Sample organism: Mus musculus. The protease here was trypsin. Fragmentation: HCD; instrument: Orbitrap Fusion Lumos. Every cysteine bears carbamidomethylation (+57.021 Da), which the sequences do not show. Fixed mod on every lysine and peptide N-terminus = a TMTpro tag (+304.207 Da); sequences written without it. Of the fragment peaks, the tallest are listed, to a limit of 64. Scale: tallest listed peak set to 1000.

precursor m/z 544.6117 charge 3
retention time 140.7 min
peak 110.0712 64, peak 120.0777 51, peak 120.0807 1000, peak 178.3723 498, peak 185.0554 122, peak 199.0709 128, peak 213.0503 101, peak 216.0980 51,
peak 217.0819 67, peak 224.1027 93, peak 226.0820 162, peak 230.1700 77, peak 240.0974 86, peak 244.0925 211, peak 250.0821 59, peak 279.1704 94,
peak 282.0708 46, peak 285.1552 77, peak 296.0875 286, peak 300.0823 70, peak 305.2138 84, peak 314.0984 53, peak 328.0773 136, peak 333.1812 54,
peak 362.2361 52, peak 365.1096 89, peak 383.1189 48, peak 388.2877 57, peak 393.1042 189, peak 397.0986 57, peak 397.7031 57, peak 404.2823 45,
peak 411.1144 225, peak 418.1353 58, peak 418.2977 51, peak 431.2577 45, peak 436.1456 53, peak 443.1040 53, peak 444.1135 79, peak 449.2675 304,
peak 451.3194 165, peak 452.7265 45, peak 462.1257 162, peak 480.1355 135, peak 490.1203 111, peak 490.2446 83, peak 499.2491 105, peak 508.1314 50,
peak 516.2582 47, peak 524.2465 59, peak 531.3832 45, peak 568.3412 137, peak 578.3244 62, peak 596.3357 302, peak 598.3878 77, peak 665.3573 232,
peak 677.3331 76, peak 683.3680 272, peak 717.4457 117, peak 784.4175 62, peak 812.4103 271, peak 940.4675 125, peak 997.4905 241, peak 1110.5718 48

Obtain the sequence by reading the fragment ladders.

Neutral mass 1630.813 Da (precursor m/z 544.6117, 3+).

Stepping through the b ions from the N-terminus, beginning from a proton (1.007):
b1 362.2361: +361.2288 = G with the terminal +304.21
b2 449.2675: +87.0314 = S
b3 596.3357: +147.0682 = F
b4 683.3680: +87.0323 = S
b5 812.4103: +129.0423 = E
b6 940.4675: +128.0572 = Q
b7 997.4905: +57.0230 = G
b8 1110.5718: +113.0813 = L/I
Delta (MH+ - H2O - last b): 503.24 = unidentified residues

Result: GSFSEQGL[503.24 Da], incomplete where a mass is shown. Read L as L or I.

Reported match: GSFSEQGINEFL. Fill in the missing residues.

NEFL accounts for the 503.24 gap (calc. 503.238).
Calculated mass 1630.816 Da; observed 1630.813 Da.

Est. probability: 0.99
Assigned peaks: imm F = 120.0807; b2 = 449.2675; b3 = 596.3357; b4 = 683.3680; b5 = 812.4103; b7 = 997.4905; b4-H2O = 665.3573; a3 = 568.3412; b6 = 940.4675; y2 = 279.1704; intact tag = 305.2138; internal GIN = 285.1552; a5 = 784.4175; b3-H2O = 578.3244; b1 = 362.2361; b8 = 1110.5718; b2-H2O = 431.2577